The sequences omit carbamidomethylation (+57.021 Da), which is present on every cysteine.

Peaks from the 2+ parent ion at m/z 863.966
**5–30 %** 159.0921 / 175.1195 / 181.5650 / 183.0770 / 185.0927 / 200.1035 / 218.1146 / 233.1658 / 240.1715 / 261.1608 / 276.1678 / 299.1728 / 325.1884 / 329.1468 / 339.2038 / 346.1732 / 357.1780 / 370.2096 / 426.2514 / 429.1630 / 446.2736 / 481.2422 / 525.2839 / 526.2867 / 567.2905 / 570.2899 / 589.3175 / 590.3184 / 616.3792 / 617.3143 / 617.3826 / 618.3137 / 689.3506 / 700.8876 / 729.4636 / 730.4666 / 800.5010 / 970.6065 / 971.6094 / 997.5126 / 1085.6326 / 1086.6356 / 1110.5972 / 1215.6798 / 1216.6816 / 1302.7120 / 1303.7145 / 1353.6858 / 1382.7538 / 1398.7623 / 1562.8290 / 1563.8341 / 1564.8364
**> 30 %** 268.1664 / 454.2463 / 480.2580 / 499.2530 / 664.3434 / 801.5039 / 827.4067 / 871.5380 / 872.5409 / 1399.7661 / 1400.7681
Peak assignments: 480.26 = y4 | 567.29 = y5 +S | 664.34 = y6 +P | 827.41 = y7 +Y | 997.51 = y9 +GI | 1110.60 = y10 +L | 1353.69 = y12 +NE | 261.16 = b2 +LF | 233.17 = a2
Possible sequences:
1. LFLNELGIYPSPK(ac)GH | high
Monoisotopic mass: 1725.9090 Da | Matched intensity: 15% | Protein match: Dolichyl-diphosphooligosaccharide--protein glycosyltransferase subunit WBP1 (WBP1, P33767) | Observed mass: 1725.917 Da | Cleavage: one end was not made by the enzyme

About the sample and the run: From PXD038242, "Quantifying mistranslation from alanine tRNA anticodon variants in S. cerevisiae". The sample under study is from Saccharomyces cerevisiae. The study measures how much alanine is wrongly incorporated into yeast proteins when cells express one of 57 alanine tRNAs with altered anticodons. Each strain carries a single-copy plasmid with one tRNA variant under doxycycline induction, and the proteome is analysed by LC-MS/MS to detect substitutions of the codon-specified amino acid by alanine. Experimental condition: material: cells; medium: medium lacking leucine and uracil. Digest: trypsin. Tandem mass spectra were obtained on Orbitrap Eclipse by means of HCD fragmentation.